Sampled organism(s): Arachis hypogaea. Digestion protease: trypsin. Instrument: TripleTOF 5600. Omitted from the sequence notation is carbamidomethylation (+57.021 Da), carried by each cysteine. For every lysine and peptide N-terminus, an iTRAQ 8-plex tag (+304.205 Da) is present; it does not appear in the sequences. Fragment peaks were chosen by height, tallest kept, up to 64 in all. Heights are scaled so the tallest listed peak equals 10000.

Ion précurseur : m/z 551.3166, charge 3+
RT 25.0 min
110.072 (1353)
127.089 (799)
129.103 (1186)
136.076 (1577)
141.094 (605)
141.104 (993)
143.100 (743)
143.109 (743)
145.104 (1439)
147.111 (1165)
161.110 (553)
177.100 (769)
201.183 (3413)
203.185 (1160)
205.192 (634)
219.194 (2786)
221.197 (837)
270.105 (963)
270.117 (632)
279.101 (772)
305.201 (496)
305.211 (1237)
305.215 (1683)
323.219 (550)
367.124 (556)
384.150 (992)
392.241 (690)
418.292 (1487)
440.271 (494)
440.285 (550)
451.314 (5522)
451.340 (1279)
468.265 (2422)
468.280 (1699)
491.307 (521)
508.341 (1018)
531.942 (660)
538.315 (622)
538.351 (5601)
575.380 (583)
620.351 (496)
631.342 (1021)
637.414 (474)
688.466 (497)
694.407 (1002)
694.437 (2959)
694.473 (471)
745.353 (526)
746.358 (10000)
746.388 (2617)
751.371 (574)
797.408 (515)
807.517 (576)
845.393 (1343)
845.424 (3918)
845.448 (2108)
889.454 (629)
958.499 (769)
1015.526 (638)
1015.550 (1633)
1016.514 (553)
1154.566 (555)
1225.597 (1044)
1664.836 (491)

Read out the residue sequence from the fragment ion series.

The precursor at m/z 551.3166 with charge 3+ has a neutral mass of 1650.928 Da.

y-ion ladder, read starting at the C-terminus, from H2O plus a proton (19.018):
y1 451.314: +432.296 = K(+304.21)
y2 538.351: +87.037 = S
y3 637.414: +99.063 = V
y4 694.437: +57.023 = G
y5 807.517: +113.080 = L/I
Gap from the last y ion to MH+: 844.42 = an unresolved gap

b series, N-terminal residue first, counted from a proton (1.007):
b1 468.280: +467.273 = Y with the terminal +304.21
b2 631.342: +163.062 = Y
b3 746.358: +115.016 = D
b4 845.424: +99.066 = V
b5 958.499: +113.075 = L/I

Answer: the peptide is YYDVLGVSK, with calculated mass 1650.944 Da. The masses do not tell L from I, so that choice is not read from the ladders.

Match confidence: 0.99
Matched peaks: 746.358 -> b3, 538.351 -> y2, 451.314 -> y1, 845.424 -> b4, 694.437 -> y4, 468.280 -> b1, 1015.550 -> b6, 136.076 -> immonium Y, 305.211 -> tag ion, 631.342 -> b2, 958.499 -> b5, 807.517 -> y5, 440.285 -> a1, 637.414 -> y3